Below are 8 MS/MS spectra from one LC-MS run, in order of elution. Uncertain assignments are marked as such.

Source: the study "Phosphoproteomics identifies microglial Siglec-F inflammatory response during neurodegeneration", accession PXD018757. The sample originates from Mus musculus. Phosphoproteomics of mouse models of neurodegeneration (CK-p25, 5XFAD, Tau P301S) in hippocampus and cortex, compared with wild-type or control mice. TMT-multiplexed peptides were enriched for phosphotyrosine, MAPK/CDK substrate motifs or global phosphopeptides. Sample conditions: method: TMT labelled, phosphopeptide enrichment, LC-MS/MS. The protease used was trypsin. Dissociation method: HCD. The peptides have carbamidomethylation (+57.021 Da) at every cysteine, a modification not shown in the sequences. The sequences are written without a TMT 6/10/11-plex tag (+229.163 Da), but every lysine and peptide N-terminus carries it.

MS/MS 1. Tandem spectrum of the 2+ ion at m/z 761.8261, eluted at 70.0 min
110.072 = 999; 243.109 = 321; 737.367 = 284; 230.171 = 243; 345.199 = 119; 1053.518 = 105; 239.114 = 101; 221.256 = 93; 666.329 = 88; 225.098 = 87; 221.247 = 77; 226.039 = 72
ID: DYTGAQS(ph)FTHS
Chance of being right: 0.55
Next best: DYTGAQSFT(ph)HS (0.30)
Marked peaks for the leading candidate:
110.072 = 999 [immonium H]; 243.109 = 321 [y2+]; 737.367 = 284 [b5+]; 230.171 = 243 [intact tag]; 345.199 = 119 [b1+]; 1053.518 = 105 [?]; 239.114 = 101 [internal TH]; 221.256 = 93 [?]; 666.329 = 88 [b4+]; 225.098 = 87 [y2-H2O+]; 221.247 = 77 [?]; 226.039 = 72 [?]

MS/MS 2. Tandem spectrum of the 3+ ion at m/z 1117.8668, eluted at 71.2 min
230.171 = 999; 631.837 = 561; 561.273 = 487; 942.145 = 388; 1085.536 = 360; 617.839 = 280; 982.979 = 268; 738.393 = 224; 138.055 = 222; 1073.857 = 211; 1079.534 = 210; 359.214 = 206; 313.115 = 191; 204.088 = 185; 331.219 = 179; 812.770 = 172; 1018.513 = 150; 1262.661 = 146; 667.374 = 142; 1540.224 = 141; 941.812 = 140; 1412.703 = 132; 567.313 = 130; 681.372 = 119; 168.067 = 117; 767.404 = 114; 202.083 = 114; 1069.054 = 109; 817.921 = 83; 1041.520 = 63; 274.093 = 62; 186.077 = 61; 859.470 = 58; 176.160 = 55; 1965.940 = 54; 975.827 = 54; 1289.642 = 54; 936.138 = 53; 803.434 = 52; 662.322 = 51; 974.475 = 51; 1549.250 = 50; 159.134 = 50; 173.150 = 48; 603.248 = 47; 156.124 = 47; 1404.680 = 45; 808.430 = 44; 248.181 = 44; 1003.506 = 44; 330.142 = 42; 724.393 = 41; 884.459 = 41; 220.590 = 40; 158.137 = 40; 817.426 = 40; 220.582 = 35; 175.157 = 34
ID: ESDTKNEVNGTSEDIKSEGDTQS(ph)N
Chance of being right: 0.70
Next best: ESDTKNEVNGTSEDIKSEGDT(ph)QSN (0.15); ESDTKNEVNGTSEDIKS(ph)EGDTQSN (0.15)
Marked peaks for the leading candidate:
230.171 = 999 [intact tag]; 631.837 = 561 [b7++]; 561.273 = 487 [b3+]; 942.145 = 388 [?]; 1085.536 = 360 [?]; 617.839 = 280 [?]; 982.979 = 268 [b14++]; 738.393 = 224 [b9++]; 138.055 = 222 [?]; 1073.857 = 211 [?]; 1079.534 = 210 [?]; 359.214 = 206 [b1+]; 313.115 = 191 [?]; 204.088 = 185 [?]; 331.219 = 179 [a1+]; 812.770 = 172 [?]; 1018.513 = 150 [?]; 1262.661 = 146 [b7+]; 667.374 = 142 [?]; 1540.224 = 141 [?]; 941.812 = 140 [?]; 1412.703 = 132 [?]; 567.313 = 130 [b6++]; 681.372 = 119 [b8++]; 168.067 = 117 [?]; 767.404 = 114 [?]; 202.083 = 114 [y2-H3PO4+]; 1069.054 = 109 [?]; 817.921 = 83 [?]; 1041.520 = 63 [?]; 274.093 = 62 [?]; 186.077 = 61 [?]; 859.470 = 58 [?]; 176.160 = 55 [?]; 1965.940 = 54 [?]; 975.827 = 54 [?]; 1289.642 = 54 [?]; 936.138 = 53 [?]; 803.434 = 52 [?]; 662.322 = 51 [b4+]; 974.475 = 51 [?]; 1549.250 = 50 [?]; 159.134 = 50 [?]; 173.150 = 48 [?]; 603.248 = 47 [?]; 156.124 = 47 [?]; 1404.680 = 45 [y11-H3PO4+]; 808.430 = 44 [b11-H2O++]; 248.181 = 44 [?]; 1003.506 = 44 [?]; 330.142 = 42 [y3-H3PO4+]; 724.393 = 41 [?]; 884.459 = 41 [?]; 220.590 = 40 [?]; 158.137 = 40 [?]; 817.426 = 40 [b11++]; 220.582 = 35 [?]; 175.157 = 34 [?]

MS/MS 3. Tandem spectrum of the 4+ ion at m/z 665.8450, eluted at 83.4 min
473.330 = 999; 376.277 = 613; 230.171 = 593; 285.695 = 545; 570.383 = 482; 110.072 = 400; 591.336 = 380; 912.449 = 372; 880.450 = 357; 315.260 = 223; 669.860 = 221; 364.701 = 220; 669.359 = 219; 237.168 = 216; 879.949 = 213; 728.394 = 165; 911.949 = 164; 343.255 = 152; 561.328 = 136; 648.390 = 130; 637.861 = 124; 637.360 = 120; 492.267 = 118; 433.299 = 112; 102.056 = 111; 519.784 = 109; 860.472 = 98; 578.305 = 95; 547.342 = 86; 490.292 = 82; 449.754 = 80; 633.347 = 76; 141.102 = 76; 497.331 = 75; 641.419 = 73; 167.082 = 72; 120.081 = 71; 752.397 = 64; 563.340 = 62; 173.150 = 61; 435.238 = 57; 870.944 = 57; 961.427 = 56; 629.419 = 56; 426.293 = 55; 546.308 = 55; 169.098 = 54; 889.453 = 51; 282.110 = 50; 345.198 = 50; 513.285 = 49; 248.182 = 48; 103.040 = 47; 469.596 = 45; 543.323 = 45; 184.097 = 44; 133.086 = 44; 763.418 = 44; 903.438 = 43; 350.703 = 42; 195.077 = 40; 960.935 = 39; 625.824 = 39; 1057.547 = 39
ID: IM(ox)APPERDLS(ph)PSEGDVAPPK
Chance of being right: 0.98
Bonds covered: 9 of 19; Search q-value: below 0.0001
Marked peaks:
473.330 = 999 [y2+]; 376.277 = 613 [y1+]; 230.171 = 593 [intact tag]; 285.695 = 545 [y3++]; 570.383 = 482 [y3+]; 110.072 = 400 [?]; 591.336 = 380 [?]; 912.449 = 372 [?]; 880.450 = 357 [?]; 315.260 = 223 [a1+]; 669.860 = 221 [b10-H3PO4++ M+1]; 364.701 = 220 [?]; 669.359 = 219 [b10-H3PO4++]; 237.168 = 216 [y2++]; 879.949 = 213 [?]; 728.394 = 165 [?]; 911.949 = 164 [b15-H3PO4++]; 343.255 = 152 [b1+]; 561.328 = 136 [b3+]; 648.390 = 130 [?]; 637.861 = 124 [?]; 637.360 = 120 [?]; 492.267 = 118 [?]; 433.299 = 112 [?]; 102.056 = 111 [immonium E]; 519.784 = 109 [?]; 860.472 = 98 [?]; 578.305 = 95 [b8++]; 547.342 = 86 [?]; 490.292 = 82 [b2+]; 449.754 = 80 [?]; 633.347 = 76 [?]; 141.102 = 76 [internal AP-CO]; 497.331 = 75 [b3-CH4SO+]; 641.419 = 73 [y4+]; 167.082 = 72 [?]; 120.081 = 71 [?]; 752.397 = 64 [?]; 563.340 = 62 [?]; 173.150 = 61 [?]; 435.238 = 57 [?]; 870.944 = 57 [?]; 961.427 = 56 [?]; 629.419 = 56 [?]; 426.293 = 55 [b2-CH4SO+]; 546.308 = 55 [?]; 169.098 = 54 [internal AP]; 889.453 = 51 [?]; 282.110 = 50 [?]; 345.198 = 50 [?]; 513.285 = 49 [?]; 248.182 = 48 [?]; 103.040 = 47 [?]; 469.596 = 45 [?]; 543.323 = 45 [b3-H2O+]; 184.097 = 44 [?]; 133.086 = 44 [?]; 763.418 = 44 [?]; 903.438 = 43 [?]; 350.703 = 42 [?]; 195.077 = 40 [?]; 960.935 = 39 [b15++]; 625.824 = 39 [?]; 1057.547 = 39 [?]

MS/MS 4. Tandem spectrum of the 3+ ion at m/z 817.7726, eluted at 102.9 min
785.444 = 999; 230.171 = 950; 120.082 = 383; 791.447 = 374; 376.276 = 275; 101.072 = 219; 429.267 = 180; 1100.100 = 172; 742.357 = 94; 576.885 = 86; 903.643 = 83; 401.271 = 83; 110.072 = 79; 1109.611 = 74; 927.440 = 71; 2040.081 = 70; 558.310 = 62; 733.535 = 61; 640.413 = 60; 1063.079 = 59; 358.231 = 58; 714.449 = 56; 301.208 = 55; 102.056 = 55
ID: AGAES(ph)DGQFQFTGIKK
Chance of being right: 0.98
Bonds covered: 8 of 15; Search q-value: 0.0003
Marked peaks:
785.444 = 999 [?]; 230.171 = 950 [intact tag]; 120.082 = 383 [immonium F]; 791.447 = 374 [?]; 376.276 = 275 [y1+]; 101.072 = 219 [immonium Q]; 429.267 = 180 [b3+]; 1100.100 = 172 [?]; 742.357 = 94 [b6-H3PO4+]; 576.885 = 86 [?]; 903.643 = 83 [y4+]; 401.271 = 83 [a3+]; 110.072 = 79 [?]; 1109.611 = 74 [?]; 927.440 = 71 [b8-H3PO4+]; 2040.081 = 70 [?]; 558.310 = 62 [b4+]; 733.535 = 61 [y2+]; 640.413 = 60 [y7++]; 1063.079 = 59 [?]; 358.231 = 58 [b2+]; 714.449 = 56 [?]; 301.208 = 55 [b1+]; 102.056 = 55 [immonium E]

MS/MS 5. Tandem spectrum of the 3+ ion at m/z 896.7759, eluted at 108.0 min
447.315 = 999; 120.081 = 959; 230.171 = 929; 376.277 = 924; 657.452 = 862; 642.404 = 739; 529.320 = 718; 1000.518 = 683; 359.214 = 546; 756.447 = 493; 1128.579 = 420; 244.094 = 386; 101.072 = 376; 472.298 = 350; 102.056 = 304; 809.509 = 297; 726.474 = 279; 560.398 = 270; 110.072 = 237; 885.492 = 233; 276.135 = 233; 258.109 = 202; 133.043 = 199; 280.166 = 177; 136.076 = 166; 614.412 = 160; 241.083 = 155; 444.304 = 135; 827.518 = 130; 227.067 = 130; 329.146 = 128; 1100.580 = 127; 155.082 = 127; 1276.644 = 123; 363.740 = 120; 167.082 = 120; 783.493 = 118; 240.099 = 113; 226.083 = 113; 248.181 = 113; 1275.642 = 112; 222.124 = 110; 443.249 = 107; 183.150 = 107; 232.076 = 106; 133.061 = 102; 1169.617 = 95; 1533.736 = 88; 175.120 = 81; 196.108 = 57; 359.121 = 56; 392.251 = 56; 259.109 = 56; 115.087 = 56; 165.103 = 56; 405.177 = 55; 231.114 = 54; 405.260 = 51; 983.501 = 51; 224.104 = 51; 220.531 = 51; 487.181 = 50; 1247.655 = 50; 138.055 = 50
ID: EIGINEDQFQEACTS(ph)PLAK
Chance of being right: 0.98
Bonds covered: 13 of 18
Marked peaks:
447.315 = 999 [y2+]; 120.081 = 959 [immonium F]; 230.171 = 929 [intact tag]; 376.277 = 924 [y1+]; 657.452 = 862 [y4+]; 642.404 = 739 [b4+]; 529.320 = 718 [b3+]; 1000.518 = 683 [b7+]; 359.214 = 546 [b1+]; 756.447 = 493 [b5+]; 1128.579 = 420 [b8+]; 244.094 = 386 [internal NE]; 101.072 = 376 [immonium Q]; 472.298 = 350 [b2+]; 102.056 = 304 [immonium E]; 809.509 = 297 [?]; 726.474 = 279 [y5-H3PO4+]; 560.398 = 270 [y3+]; 110.072 = 237 [?]; 885.492 = 233 [b6+]; 276.135 = 233 [internal QF]; 258.109 = 202 [internal QE]; 133.043 = 199 [immonium C(cam)]; 280.166 = 177 [?]; 136.076 = 166 [?]; 614.412 = 160 [a4+]; 241.083 = 155 [?]; 444.304 = 135 [a2+]; 827.518 = 130 [y6-H3PO4+]; 227.067 = 130 [?]; 329.146 = 128 [internal QEA]; 1100.580 = 127 [a8+]; 155.082 = 127 [?]; 1276.644 = 123 [b9+ M+1]; 363.740 = 120 [y5-H3PO4++]; 167.082 = 120 [?]; 783.493 = 118 [?]; 240.099 = 113 [internal QE-H2O]; 226.083 = 113 [internal NE-H2O]; 248.181 = 113 [?]; 1275.642 = 112 [b9+]; 222.124 = 110 [?]; 443.249 = 107 [?]; 183.150 = 107 [?]; 232.076 = 106 [internal AC]; 133.061 = 102 [?]; 1169.617 = 95 [?]; 1533.736 = 88 [?]; 175.120 = 81 [?]; 196.108 = 57 [?]; 359.121 = 56 [internal NED]; 392.251 = 56 [?]; 259.109 = 56 [?]; 115.087 = 56 [?]; 165.103 = 56 [?]; 405.177 = 55 [internal FQE]; 231.114 = 54 [?]; 405.260 = 51 [?]; 983.501 = 51 [?]; 224.104 = 51 [?]; 220.531 = 51 [?]; 487.181 = 50 [internal NEDQ]; 1247.655 = 50 [a9+]; 138.055 = 50 [?]

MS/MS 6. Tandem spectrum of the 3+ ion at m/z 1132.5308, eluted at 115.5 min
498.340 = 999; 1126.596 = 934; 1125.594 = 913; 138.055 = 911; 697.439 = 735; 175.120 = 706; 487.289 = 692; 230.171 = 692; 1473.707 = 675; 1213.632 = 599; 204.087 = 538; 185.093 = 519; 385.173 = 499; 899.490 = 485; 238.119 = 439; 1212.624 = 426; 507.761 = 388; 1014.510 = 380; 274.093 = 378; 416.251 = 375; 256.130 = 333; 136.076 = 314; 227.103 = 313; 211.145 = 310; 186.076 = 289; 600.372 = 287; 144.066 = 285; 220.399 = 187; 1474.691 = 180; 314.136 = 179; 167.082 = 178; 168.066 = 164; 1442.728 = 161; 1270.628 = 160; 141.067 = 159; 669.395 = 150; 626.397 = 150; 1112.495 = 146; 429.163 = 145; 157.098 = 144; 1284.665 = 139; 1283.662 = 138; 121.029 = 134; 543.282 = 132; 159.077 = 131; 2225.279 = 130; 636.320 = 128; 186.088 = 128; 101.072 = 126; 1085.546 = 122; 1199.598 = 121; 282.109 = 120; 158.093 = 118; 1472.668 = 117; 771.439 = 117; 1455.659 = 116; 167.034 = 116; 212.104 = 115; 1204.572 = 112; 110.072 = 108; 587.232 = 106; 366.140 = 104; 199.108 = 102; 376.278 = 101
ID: WALS(ph)TEDANASDPSAEGTASPESDAQPLIR
Chance of being right: 0.70
Next best: WALST(ph)EDANASDPSAEGTASPESDAQPLIR (0.25)
Marked peaks for the leading candidate:
498.340 = 999 [y4+]; 1126.596 = 934 [y10+ M+1]; 1125.594 = 913 [y10+]; 138.055 = 911 [?]; 697.439 = 735 [y6+]; 175.120 = 706 [y1+]; 487.289 = 692 [b2+]; 230.171 = 692 [intact tag]; 1473.707 = 675 [?]; 1213.632 = 599 [y11+ M+1]; 204.087 = 538 [?]; 185.093 = 519 [?]; 385.173 = 499 [internal PSAE]; 899.490 = 485 [y8+]; 238.119 = 439 [internal PSA-H2O]; 1212.624 = 426 [y11+]; 507.761 = 388 [?]; 1014.510 = 380 [b7-H3PO4+]; 274.093 = 378 [?]; 416.251 = 375 [b1+]; 256.130 = 333 [internal PSA]; 136.076 = 314 [?]; 227.103 = 313 [?]; 211.145 = 310 [?]; 186.076 = 289 [?]; 600.372 = 287 [b3+]; 144.066 = 285 [?]; 220.399 = 187 [?]; 1474.691 = 180 [?]; 314.136 = 179 [internal SPE]; 167.082 = 178 [?]; 168.066 = 164 [?]; 1442.728 = 161 [?]; 1270.628 = 160 [b10-H3PO4+]; 141.067 = 159 [?]; 669.395 = 150 [b4-H3PO4+]; 626.397 = 150 [y5+]; 1112.495 = 146 [b7+]; 429.163 = 145 [internal PESD]; 157.098 = 144 [?]; 1284.665 = 139 [y12+ M+1]; 1283.662 = 138 [y12+]; 121.029 = 134 [?]; 543.282 = 132 [?]; 159.077 = 131 [?]; 2225.279 = 130 [?]; 636.320 = 128 [?]; 186.088 = 128 [?]; 101.072 = 126 [immonium Q]; 1085.546 = 122 [b8-H3PO4+]; 1199.598 = 121 [b9-H3PO4+]; 282.109 = 120 [?]; 158.093 = 118 [y1-NH3+]; 1472.668 = 117 [?]; 771.439 = 117 [?]; 1455.659 = 116 [?]; 167.034 = 116 [?]; 212.104 = 115 [?]; 1204.572 = 112 [?]; 110.072 = 108 [?]; 587.232 = 106 [?]; 366.140 = 104 [?]; 199.108 = 102 [?]; 376.278 = 101 [?]

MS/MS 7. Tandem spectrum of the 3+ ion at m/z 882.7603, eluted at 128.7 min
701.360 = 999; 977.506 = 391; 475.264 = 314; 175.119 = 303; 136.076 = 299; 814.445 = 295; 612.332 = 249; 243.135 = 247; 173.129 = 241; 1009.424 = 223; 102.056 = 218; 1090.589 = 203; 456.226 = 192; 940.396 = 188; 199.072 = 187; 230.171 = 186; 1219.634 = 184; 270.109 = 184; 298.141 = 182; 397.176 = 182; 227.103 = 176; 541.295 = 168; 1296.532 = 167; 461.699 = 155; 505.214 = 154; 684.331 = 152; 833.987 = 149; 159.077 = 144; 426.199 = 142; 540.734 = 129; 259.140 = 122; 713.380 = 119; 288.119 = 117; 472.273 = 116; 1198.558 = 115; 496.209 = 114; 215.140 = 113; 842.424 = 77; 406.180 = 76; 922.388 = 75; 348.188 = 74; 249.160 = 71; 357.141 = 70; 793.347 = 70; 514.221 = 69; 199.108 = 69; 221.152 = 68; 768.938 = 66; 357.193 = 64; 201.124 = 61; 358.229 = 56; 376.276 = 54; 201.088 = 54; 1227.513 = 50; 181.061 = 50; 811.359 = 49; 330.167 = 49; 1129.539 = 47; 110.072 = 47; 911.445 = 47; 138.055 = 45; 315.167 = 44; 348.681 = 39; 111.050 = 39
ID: QNS(ph)ATESAESIEIYIPEAQTR
Chance of being right: 0.99
Bonds covered: 12 of 20; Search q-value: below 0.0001
Marked peaks:
701.360 = 999 [y6+]; 977.506 = 391 [y8+]; 475.264 = 314 [y4+]; 175.119 = 303 [y1+]; 136.076 = 299 [immonium Y]; 814.445 = 295 [y7+]; 612.332 = 249 [b4-H3PO4+]; 243.135 = 247 [internal IE]; 173.129 = 241 [internal SI-CO]; 1009.424 = 223 [b7-H2O+]; 102.056 = 218 [immonium E]; 1090.589 = 203 [y9+]; 456.226 = 192 [?]; 940.396 = 188 [b6+]; 199.072 = 187 [?]; 230.171 = 186 [intact tag]; 1219.634 = 184 [y10+]; 270.109 = 184 [internal ESA-H2O]; 298.141 = 182 [internal PEA]; 397.176 = 182 [?]; 227.103 = 176 [internal PE]; 541.295 = 168 [b3-H3PO4+]; 1296.532 = 167 [b10-H2O+]; 461.699 = 155 [?]; 505.214 = 154 [?]; 684.331 = 152 [y6-NH3+]; 833.987 = 149 [?]; 159.077 = 144 [internal SA]; 426.199 = 142 [internal PEAQ]; 540.734 = 129 [?]; 259.140 = 122 [y2-NH3+]; 713.380 = 119 [b5-H3PO4+]; 288.119 = 117 [internal ESA]; 472.273 = 116 [b2+]; 1198.558 = 115 [?]; 496.209 = 114 [?]; 215.140 = 113 [internal IE-CO]; 842.424 = 77 [b6-H3PO4+]; 406.180 = 76 [?]; 922.388 = 75 [b6-H2O+]; 348.188 = 74 [?]; 249.160 = 71 [?]; 357.141 = 70 [?]; 793.347 = 70 [b5-H2O+]; 514.221 = 69 [?]; 199.108 = 69 [internal PE-CO]; 221.152 = 68 [?]; 768.938 = 66 [?]; 357.193 = 64 [?]; 201.124 = 61 [internal SI]; 358.229 = 56 [b1+]; 376.276 = 54 [?]; 201.088 = 54 [internal AE]; 1227.513 = 50 [b9+]; 181.061 = 50 [?]; 811.359 = 49 [b5+]; 330.167 = 49 [internal ESI]; 1129.539 = 47 [b9-H3PO4+]; 110.072 = 47 [?]; 911.445 = 47 [?]; 138.055 = 45 [?]; 315.167 = 44 [?]; 348.681 = 39 [?]; 111.050 = 39 [?]

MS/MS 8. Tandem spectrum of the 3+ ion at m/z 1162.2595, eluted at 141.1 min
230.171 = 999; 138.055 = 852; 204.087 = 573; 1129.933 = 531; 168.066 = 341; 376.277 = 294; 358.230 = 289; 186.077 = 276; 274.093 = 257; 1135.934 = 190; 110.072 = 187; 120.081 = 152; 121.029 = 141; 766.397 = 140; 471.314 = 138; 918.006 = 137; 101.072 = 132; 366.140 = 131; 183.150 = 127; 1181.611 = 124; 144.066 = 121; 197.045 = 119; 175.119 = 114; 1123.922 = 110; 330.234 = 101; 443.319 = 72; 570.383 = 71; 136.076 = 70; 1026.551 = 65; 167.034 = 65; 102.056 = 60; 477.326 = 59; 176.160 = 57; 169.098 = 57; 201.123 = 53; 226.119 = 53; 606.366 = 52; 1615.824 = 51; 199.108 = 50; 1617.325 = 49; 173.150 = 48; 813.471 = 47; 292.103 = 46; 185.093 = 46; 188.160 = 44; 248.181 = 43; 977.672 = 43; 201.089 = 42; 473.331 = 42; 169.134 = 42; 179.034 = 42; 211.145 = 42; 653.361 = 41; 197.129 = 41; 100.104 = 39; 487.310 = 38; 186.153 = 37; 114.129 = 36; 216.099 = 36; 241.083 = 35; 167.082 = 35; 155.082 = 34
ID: QLVNEQQESRPLLS(ph)PSIDDFLCETK
Chance of being right: 0.60
Next best: QLVNEQQES(ph)RPLLSPSIDDFLCETK (0.20); QLVNEQQESRPLLSPS(ph)IDDFLCETK (0.10)
Marked peaks for the leading candidate:
230.171 = 999 [intact tag]; 138.055 = 852 [?]; 204.087 = 573 [?]; 1129.933 = 531 [?]; 168.066 = 341 [?]; 376.277 = 294 [y1+]; 358.230 = 289 [b1+]; 186.077 = 276 [?]; 274.093 = 257 [?]; 1135.934 = 190 [?]; 110.072 = 187 [?]; 120.081 = 152 [immonium F]; 121.029 = 141 [?]; 766.397 = 140 [y4+]; 471.314 = 138 [b2+]; 918.006 = 137 [?]; 101.072 = 132 [immonium Q]; 366.140 = 131 [?]; 183.150 = 127 [?]; 1181.611 = 124 [b8-NH3+]; 144.066 = 121 [?]; 197.045 = 119 [?]; 175.119 = 114 [?]; 1123.922 = 110 [?]; 330.234 = 101 [a1+]; 443.319 = 72 [a2+]; 570.383 = 71 [b3+]; 136.076 = 70 [?]; 1026.551 = 65 [y6+]; 167.034 = 65 [?]; 102.056 = 60 [immonium E]; 477.326 = 59 [y2+]; 176.160 = 57 [?]; 169.098 = 57 [?]; 201.123 = 53 [?]; 226.119 = 53 [?]; 606.366 = 52 [y3+]; 1615.824 = 51 [?]; 199.108 = 50 [?]; 1617.325 = 49 [?]; 173.150 = 48 [?]; 813.471 = 47 [b5+]; 292.103 = 46 [?]; 185.093 = 46 [?]; 188.160 = 44 [?]; 248.181 = 43 [?]; 977.672 = 43 [?]; 201.089 = 42 [?]; 473.331 = 42 [?]; 169.134 = 42 [?]; 179.034 = 42 [?]; 211.145 = 42 [?]; 653.361 = 41 [?]; 197.129 = 41 [?]; 100.104 = 39 [?]; 487.310 = 38 [?]; 186.153 = 37 [?]; 114.129 = 36 [?]; 216.099 = 36 [?]; 241.083 = 35 [?]; 167.082 = 35 [?]; 155.082 = 34 [?]